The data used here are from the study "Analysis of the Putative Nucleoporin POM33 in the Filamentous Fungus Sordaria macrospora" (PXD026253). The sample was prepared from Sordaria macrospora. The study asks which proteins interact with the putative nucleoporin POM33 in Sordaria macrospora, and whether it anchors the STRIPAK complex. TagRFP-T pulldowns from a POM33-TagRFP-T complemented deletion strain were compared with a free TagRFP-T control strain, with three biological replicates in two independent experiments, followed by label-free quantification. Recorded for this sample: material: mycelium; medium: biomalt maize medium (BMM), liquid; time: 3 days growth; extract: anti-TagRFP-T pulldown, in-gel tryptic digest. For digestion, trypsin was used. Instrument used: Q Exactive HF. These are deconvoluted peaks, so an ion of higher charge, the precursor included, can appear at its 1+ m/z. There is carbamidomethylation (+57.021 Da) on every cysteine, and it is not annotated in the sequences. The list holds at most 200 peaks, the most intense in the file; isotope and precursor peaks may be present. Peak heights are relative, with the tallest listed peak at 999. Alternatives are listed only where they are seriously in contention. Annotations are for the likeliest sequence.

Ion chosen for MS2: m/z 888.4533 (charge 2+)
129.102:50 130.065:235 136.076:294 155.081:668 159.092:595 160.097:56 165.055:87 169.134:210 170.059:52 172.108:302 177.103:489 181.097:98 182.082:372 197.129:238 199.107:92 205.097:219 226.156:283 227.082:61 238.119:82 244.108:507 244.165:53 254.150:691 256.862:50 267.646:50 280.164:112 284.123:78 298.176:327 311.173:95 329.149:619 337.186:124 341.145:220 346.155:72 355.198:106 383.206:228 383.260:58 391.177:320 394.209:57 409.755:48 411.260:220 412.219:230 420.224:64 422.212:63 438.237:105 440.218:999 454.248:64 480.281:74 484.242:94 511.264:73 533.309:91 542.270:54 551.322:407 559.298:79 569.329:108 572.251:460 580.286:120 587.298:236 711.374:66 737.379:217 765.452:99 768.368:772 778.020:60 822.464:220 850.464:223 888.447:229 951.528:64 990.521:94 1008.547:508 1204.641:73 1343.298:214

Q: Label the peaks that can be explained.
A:
| m/z | ion |
|---|---|
| 182.08 | y1 +Y |
| 329.15 | y2 +F |
| 572.25 | y4 +WG |
| 768.37 | y6 +PV |
| 284.12 | b3 +GEP |
| 341.15 | b4 +G |
| 440.22 | b5 +V |
| 737.38 | b8 +PTV |
| 850.46 | b9 +L |
| 1008.55 | b11 +SA |
| 1204.64 | b13 +PV |
| 990.52 | b11-H2O |
| 412.22 | a5 |
| 888.45 | precursor++ |
| 254.15 | PGV internal |
| 280.16 | VPT-H2O internal |
| 298.18 | VPT internal |
| 355.20 | GVPT internal |
| 383.21 | PVW internal |
| 391.18 | WGF internal |
| 411.26 | PTVL internal |
| 454.25 | APVW internal |
| 551.32 | PGVPTV internal |
| 569.33 | PTVLSA internal |
| 587.30 | PVWGF internal |
| 136.08 | imm. Y |
| 159.09 | imm. W |
| 160.10 | imm. W 13C |

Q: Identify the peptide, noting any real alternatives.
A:
* GEPGVPTVLSAPVWGFY	firm, 99%

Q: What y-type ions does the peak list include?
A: y1, y2, y4 and y6.